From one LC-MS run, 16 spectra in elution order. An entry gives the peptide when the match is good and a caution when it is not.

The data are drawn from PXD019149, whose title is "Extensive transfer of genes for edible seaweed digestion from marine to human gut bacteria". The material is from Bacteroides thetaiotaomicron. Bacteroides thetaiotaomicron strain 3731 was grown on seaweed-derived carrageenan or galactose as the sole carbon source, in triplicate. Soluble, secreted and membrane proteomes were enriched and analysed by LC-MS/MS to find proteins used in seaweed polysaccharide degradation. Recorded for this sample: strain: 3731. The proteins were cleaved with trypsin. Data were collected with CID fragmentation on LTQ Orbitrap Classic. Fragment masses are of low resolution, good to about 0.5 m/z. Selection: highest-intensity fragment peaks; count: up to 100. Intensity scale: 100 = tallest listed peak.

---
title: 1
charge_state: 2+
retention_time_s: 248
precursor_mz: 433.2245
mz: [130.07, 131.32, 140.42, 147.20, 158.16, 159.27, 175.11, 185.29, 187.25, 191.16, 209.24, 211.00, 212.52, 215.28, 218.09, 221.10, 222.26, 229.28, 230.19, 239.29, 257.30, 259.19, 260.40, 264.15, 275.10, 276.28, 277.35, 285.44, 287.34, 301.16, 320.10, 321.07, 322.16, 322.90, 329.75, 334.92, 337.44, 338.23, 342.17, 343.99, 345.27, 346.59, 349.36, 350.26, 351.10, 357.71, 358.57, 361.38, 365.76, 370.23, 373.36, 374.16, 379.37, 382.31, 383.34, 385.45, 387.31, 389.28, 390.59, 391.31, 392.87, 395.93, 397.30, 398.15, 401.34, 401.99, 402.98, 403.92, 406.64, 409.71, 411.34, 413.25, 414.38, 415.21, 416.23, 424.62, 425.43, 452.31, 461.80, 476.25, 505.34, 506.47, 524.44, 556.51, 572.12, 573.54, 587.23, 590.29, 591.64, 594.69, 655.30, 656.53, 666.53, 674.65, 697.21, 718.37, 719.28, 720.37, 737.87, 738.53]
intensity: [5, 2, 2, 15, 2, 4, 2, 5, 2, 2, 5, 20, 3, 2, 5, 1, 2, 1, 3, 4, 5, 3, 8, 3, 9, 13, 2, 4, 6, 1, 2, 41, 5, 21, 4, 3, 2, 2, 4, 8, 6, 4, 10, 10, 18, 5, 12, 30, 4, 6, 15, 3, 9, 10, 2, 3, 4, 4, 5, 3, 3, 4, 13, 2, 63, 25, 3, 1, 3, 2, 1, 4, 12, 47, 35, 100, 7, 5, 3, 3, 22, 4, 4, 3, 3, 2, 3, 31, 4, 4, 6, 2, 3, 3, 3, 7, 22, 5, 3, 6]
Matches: {"M[Oxidation]KNDTLK": "more likely than not"}
Peak annotations:
y1 147.20
b2-NH3 259.19
b2 276.28
y3 361.38
b3-NH3 373.36
parent-H2O++ 424.62
b4 505.34
b4 isotope 506.47
y5 590.29

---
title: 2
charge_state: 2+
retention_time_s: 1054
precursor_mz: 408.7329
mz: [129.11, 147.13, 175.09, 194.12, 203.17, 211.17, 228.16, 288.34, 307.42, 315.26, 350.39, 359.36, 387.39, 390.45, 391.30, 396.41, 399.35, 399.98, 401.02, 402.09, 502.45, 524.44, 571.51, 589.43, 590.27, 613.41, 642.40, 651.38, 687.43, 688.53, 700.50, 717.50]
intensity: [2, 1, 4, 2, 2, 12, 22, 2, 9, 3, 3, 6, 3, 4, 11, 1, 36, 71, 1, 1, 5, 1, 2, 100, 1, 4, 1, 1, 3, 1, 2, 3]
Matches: {"VQSDVIR": "highly likely"}
Peak annotations:
y1 175.09
b2-NH3 211.17
b2 228.16
y2 288.34
b3 315.26
y6-H2O++ 350.39
y6++ 359.36
y3 387.39
parent-H2O++ 399.98
y4 502.45
y5 589.43
y5 isotope 590.27
b6 642.40
y6 717.50

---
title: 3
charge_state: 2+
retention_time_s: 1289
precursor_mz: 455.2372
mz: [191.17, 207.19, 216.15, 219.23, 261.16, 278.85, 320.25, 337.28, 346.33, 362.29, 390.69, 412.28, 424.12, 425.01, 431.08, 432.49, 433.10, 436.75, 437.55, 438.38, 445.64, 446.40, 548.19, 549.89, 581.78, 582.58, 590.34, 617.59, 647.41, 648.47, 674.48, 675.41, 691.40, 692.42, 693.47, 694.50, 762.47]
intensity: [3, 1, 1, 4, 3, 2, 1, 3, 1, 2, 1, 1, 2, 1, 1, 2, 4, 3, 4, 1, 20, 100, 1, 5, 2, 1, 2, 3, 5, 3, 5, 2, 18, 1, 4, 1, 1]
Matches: {"FATEVTNK": "more likely than not"}
Peak annotations:
a2 191.17
b2 219.23
y2 261.16
y6-H2O++ 337.28
y3 362.29
parent-H2O++ 446.40
y6-NH3 674.48
y6-NH3 isotope 675.41
y6 691.40
y6 isotope 692.42

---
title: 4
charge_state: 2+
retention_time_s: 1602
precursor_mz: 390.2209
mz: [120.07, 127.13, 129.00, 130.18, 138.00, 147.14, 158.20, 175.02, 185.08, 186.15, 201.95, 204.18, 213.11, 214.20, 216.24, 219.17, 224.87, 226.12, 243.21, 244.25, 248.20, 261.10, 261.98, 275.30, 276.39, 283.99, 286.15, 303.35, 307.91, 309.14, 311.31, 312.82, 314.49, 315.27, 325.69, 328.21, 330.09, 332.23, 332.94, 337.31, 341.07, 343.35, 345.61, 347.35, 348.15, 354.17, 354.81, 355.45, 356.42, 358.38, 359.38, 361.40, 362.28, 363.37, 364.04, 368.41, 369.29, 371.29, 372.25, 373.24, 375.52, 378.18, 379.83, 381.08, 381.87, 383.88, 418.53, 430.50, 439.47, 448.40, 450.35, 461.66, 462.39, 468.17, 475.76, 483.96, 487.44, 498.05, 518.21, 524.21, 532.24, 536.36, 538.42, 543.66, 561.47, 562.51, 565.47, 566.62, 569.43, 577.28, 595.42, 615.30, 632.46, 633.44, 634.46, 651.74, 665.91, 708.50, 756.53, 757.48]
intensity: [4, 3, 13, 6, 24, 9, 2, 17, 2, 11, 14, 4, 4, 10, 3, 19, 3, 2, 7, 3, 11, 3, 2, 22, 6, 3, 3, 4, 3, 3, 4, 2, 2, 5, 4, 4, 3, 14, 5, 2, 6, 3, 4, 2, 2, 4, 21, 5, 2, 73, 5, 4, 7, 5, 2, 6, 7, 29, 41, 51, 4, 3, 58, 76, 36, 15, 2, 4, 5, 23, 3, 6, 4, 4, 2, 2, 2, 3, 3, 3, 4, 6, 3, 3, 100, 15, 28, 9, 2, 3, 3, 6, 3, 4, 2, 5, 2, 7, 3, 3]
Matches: {"AM[Oxidation]LSLTK": "highly likely"}
Peak annotations:
y1 147.14
b2 219.17
y2 248.20
b3 332.23
y6++ 354.81
y3 361.40
parent-H2O++ 381.08
y4 448.40
y5 561.47
y5 isotope 562.51
b6 633.44
y6 708.50

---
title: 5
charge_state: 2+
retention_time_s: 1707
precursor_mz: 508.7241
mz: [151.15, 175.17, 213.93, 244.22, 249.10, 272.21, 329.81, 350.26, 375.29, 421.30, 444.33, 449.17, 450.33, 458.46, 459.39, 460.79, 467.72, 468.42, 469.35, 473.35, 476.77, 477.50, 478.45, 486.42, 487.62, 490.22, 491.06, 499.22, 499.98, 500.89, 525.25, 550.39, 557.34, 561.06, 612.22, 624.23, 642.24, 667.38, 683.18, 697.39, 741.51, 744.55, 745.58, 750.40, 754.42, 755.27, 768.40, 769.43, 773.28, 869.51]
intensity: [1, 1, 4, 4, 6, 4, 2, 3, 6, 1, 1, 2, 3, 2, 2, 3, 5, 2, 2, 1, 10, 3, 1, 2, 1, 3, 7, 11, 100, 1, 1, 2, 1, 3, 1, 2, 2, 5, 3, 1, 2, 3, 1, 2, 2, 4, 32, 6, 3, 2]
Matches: {"TM[Oxidation]TYEMPK": "almost certain"}
Peak annotations:
y2 244.22
b2 249.10
b3 350.26
y3 375.29
y4-H2O 486.42
parent-H2O++ 499.98
b5-H2O 624.23
b5 642.24
y5 667.38
y6-H2O 750.40
b6-H2O 755.27
y6 768.40
y6 isotope 769.43
b6 773.28

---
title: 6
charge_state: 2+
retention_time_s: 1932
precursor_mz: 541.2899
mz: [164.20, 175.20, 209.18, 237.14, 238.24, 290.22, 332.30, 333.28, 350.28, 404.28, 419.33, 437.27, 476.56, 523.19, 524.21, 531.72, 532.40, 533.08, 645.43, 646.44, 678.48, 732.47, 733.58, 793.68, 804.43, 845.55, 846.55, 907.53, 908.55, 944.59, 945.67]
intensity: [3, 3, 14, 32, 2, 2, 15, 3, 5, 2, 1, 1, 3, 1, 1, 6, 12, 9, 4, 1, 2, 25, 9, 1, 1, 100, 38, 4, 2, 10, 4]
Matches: {"HVISLQNDR": "almost certain"}
Peak annotations:
y1 175.20
a2 209.18
b2 237.14
y2 290.22
b3-H2O 332.30
b3 350.28
y3 404.28
b4-H2O 419.33
parent-NH3++ 533.08
y5 645.43
y5 isotope 646.44
b6 678.48
y6 732.47
y6 isotope 733.58
y7 845.55
y7 isotope 846.55
b8 907.53
b8 isotope 908.55
y8 944.59
y8 isotope 945.67

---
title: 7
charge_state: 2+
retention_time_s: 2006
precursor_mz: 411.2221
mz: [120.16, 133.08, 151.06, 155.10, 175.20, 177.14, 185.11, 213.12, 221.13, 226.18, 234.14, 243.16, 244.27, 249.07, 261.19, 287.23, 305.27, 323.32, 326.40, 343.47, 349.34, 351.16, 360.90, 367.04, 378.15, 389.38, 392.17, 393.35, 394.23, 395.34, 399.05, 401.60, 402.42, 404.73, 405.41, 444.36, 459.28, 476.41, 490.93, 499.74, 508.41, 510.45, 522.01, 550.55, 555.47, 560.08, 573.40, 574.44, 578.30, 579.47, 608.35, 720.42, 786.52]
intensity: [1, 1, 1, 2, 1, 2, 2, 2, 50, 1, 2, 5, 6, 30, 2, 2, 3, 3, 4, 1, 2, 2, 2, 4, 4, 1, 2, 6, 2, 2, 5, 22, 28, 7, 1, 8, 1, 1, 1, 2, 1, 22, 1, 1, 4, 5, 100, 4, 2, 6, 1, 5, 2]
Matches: {"TFESLPK": "about even"}
Peak annotations:
a2 221.13
y2 244.27
b2 249.07
b3 378.15
parent-H2O++ 402.42
y4 444.36
y5-H2O 555.47
y5 573.40
y5 isotope 574.44
y6 720.42

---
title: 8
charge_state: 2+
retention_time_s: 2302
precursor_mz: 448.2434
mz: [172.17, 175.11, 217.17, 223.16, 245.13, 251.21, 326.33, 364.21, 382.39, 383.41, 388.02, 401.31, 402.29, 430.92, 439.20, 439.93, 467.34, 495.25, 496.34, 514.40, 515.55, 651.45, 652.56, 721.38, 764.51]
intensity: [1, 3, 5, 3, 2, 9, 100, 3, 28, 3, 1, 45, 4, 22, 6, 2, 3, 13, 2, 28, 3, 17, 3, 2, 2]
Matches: {"MLHIPER": "almost certain"}
Peak annotations:
y1 175.11
a2 217.17
y5++ 326.33
b3-H2O 364.21
b3 382.39
y3 401.31
y3 isotope 402.29
parent-H2O++ 439.20
a4 467.34
b4 495.25
y4 514.40
y4 isotope 515.55
y5 651.45
y5 isotope 652.56
b6 721.38

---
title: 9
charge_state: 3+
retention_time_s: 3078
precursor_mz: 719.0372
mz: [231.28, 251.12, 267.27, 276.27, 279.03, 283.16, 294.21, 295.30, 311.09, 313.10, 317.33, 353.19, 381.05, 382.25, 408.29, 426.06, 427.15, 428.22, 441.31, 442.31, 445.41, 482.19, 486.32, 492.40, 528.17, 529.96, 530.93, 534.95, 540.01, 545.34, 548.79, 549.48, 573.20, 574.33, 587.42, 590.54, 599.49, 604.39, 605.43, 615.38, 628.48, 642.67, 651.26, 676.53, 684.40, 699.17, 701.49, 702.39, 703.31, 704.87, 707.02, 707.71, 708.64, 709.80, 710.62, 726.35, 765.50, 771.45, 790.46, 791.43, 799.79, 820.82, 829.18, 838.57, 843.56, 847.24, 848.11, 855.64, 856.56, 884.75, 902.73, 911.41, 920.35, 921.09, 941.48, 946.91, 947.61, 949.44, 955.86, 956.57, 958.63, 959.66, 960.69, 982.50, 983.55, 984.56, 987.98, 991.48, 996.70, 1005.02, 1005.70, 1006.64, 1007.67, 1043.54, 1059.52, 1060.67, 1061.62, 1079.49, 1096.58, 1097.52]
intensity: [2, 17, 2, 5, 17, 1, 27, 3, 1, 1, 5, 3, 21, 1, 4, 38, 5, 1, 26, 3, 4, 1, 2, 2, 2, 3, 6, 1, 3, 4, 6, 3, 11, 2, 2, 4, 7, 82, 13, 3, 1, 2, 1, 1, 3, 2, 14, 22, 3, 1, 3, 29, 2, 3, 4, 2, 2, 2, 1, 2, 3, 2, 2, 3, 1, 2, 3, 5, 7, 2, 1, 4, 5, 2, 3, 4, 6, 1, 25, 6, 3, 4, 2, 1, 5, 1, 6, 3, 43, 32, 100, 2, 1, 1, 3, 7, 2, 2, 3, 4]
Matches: {"QIEGAQVEQITDNNGLQAVK": "almost certain"}
Peak annotations:
y3 317.33
b3-H2O 353.19
y4 445.41
y6 615.38
b7 726.35
y15++ 829.18
b18++ 955.86
y9 958.63
b9 983.55
b9 isotope 984.56
b19++ 1005.02
y10 1059.52
b10 1096.58

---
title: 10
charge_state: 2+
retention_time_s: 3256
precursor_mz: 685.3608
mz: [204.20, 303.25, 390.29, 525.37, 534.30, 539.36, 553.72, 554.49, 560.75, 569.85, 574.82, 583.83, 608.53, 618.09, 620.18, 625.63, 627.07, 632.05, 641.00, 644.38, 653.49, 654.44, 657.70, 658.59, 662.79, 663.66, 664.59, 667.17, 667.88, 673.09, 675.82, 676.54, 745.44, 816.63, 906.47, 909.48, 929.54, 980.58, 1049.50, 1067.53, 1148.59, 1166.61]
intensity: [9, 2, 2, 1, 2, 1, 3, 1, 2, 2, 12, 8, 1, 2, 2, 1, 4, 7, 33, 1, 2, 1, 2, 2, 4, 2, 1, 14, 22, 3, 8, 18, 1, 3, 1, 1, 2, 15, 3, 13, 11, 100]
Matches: {"VLDLIAHM[Oxidation]ASVNA": "almost certain"}
Peak annotations:
y2 204.20
y3 303.25
y4 390.29
b11++ 583.83
y12-H2O++ 627.07
b12++ 641.00
parent-H2O++ 676.54
y8 816.63
b9 980.58
b10-H2O 1049.50
b10 1067.53
b11-H2O 1148.59
b11 1166.61

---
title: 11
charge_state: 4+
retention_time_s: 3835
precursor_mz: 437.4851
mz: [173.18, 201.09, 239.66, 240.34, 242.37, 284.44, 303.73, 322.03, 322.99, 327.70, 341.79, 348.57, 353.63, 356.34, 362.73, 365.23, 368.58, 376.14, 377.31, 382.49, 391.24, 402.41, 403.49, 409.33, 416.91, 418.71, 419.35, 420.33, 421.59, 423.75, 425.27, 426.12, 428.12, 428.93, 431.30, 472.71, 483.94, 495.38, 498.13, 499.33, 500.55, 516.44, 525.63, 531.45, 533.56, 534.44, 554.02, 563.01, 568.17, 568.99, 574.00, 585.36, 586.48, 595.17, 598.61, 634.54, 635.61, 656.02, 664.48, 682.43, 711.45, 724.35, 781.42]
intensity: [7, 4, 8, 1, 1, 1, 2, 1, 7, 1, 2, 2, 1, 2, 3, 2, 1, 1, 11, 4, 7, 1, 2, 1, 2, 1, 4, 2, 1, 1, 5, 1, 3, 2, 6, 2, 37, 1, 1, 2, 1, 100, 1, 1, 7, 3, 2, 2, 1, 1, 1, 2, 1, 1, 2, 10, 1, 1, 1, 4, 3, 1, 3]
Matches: {"SLVHNMVVGVSEGYKK": "almost certain"}
Peak annotations:
a2 173.18
b2 201.09
b6++ 341.79
b7++ 391.24
b4-H2O 419.35
y9++ 483.94
y14+++ 516.44
b6 682.43
y6 711.45
b7 781.42

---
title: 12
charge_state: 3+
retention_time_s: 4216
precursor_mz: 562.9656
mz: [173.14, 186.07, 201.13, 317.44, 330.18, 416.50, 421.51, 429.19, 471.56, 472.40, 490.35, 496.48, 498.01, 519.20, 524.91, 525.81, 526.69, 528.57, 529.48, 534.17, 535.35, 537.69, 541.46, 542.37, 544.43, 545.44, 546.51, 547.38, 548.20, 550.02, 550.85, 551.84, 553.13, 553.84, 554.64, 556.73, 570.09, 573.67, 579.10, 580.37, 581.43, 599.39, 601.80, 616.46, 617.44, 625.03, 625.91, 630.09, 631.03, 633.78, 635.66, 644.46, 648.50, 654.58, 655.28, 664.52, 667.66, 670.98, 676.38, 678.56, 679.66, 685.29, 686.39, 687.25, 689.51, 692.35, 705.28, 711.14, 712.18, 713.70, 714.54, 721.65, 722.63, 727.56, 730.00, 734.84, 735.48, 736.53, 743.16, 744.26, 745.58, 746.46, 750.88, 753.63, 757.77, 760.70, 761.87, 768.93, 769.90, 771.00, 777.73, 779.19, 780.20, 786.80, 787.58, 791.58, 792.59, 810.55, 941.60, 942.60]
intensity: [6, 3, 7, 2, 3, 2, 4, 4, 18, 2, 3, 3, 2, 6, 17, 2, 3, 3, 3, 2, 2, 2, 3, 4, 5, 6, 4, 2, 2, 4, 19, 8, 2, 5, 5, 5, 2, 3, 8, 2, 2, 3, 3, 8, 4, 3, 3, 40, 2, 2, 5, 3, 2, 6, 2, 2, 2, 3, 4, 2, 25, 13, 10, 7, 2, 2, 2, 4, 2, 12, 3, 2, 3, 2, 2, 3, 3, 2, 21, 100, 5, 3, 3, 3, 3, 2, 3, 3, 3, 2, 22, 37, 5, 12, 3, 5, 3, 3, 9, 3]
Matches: none found

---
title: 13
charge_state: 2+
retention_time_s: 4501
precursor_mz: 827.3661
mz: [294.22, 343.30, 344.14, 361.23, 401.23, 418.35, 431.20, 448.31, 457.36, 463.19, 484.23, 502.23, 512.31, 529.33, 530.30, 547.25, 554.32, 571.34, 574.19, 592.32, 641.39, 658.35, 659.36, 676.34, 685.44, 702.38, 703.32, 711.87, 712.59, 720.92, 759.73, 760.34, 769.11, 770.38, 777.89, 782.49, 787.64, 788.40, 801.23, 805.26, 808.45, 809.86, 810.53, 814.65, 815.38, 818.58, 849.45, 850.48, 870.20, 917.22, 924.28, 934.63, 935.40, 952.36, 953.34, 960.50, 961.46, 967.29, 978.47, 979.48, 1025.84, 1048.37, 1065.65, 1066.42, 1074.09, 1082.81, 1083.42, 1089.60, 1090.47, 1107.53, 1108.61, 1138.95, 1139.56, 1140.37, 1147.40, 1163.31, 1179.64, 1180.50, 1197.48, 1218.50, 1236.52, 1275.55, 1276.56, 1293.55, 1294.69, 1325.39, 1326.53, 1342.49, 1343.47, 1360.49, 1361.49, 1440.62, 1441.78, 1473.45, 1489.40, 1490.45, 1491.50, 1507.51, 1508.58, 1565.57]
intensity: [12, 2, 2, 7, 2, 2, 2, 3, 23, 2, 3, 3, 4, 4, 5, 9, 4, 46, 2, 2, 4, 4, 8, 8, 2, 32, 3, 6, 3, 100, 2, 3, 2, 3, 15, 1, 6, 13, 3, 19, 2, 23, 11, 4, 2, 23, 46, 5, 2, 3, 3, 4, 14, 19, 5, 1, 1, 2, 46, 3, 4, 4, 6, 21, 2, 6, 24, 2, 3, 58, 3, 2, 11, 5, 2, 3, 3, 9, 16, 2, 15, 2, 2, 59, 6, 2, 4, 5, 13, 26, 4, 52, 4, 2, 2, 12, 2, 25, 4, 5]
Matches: {"VNFGEEEFMNYFK": "almost certain"}
Peak annotations:
y2 294.22
b3-H2O 343.30
b3-NH3 344.14
b3 361.23
b4-NH3 401.23
y3 457.36
b5-H2O 529.33
b5-NH3 530.30
b5 547.25
y4 571.34
b6-H2O 658.35
b6-NH3 659.36
b6 676.34
y5 702.38
y5 isotope 703.32
y11++ 720.92
y12++ 777.89
b7-NH3 788.40
b7 805.26
parent-H2O++ 818.58
y6 849.45
y6 isotope 850.48
b8-NH3 935.40
b8 952.36
b8 isotope 953.34
y7 978.47
y7 isotope 979.48
b9-NH3 1066.42
b9 1083.42
y8-NH3 1090.47
y8 1107.53
y8 isotope 1108.61
b10-NH3 1180.50
b10 1197.48
y9-H2O 1218.50
y9 1236.52
y10-H2O 1275.55
y10 1293.55
y10 isotope 1294.69
b11-H2O 1342.49
b11-NH3 1343.47
b11 1360.49
b11 isotope 1361.49
y11 1440.62
y11 isotope 1441.78
b12 1507.51
b12 isotope 1508.58

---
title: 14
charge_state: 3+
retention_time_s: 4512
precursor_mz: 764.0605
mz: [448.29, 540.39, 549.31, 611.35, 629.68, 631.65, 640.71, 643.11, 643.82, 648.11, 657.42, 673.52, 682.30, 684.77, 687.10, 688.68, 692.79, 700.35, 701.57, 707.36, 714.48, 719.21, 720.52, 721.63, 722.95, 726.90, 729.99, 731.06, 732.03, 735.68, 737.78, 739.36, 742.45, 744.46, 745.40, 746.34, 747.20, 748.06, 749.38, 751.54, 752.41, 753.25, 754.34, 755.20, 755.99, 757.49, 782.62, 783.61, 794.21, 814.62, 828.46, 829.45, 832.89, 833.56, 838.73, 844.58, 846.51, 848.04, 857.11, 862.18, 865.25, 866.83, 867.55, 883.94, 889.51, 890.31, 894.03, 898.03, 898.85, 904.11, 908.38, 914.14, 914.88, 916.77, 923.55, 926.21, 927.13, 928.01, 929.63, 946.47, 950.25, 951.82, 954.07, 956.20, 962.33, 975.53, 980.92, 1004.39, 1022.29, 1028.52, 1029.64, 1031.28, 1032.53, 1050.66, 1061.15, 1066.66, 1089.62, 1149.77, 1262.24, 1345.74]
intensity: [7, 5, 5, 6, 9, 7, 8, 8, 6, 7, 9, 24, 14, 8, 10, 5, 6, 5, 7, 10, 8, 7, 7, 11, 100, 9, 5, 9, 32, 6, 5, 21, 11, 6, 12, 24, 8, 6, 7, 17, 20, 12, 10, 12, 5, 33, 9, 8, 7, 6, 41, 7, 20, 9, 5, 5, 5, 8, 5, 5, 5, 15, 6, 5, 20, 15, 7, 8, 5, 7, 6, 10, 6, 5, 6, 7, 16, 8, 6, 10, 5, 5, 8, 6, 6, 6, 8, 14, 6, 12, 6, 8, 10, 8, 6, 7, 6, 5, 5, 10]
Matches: {"ITDFTIDDEVITVAPVIDDAK": "almost certain"}
Peak annotations:
y4 448.29
b12-H2O++ or b6-H2O 673.52
b12++ 682.30
b13-H2O++ 722.95
b13++ 732.03
y7-H2O 739.36
y7 757.49
y8 828.46
y8 isotope 829.45
y18++ 980.92
y10 1028.52
y10 isotope 1029.64
b9-H2O 1032.53

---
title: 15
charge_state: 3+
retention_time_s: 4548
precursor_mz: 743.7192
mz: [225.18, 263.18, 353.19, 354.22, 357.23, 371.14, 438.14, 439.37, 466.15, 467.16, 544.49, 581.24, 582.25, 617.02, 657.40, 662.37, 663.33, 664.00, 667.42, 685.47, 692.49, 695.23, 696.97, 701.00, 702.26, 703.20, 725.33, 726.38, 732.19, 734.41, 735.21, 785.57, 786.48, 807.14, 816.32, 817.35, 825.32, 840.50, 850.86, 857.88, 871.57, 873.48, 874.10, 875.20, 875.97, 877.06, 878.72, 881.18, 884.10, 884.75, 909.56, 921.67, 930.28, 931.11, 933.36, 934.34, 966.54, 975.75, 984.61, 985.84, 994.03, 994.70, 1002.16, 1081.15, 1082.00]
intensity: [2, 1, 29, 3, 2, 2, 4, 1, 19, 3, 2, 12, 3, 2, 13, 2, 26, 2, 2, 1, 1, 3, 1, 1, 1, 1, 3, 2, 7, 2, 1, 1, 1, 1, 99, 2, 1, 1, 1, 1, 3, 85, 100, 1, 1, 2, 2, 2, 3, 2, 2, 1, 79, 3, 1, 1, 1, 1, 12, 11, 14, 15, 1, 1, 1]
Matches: {"EIQIDPEATFLDFHEAILK": "almost certain"}
Peak annotations:
b3-H2O 353.19
b4-H2O 466.15
b5-H2O 581.24
y17+++ 663.33
y14++ 816.32
y15++ 873.48
y16++ 930.28
y17++ 994.03

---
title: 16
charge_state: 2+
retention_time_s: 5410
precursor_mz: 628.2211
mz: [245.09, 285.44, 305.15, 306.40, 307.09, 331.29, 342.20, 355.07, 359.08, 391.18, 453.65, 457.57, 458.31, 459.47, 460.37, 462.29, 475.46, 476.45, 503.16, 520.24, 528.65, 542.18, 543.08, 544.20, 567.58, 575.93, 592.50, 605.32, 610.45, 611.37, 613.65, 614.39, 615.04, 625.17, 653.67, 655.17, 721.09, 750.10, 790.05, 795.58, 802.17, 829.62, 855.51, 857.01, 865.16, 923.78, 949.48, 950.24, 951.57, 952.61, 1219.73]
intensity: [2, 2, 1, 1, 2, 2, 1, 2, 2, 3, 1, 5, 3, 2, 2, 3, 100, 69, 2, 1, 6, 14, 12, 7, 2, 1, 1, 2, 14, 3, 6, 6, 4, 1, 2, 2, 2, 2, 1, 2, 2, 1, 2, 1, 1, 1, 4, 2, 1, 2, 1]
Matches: no peptide assigned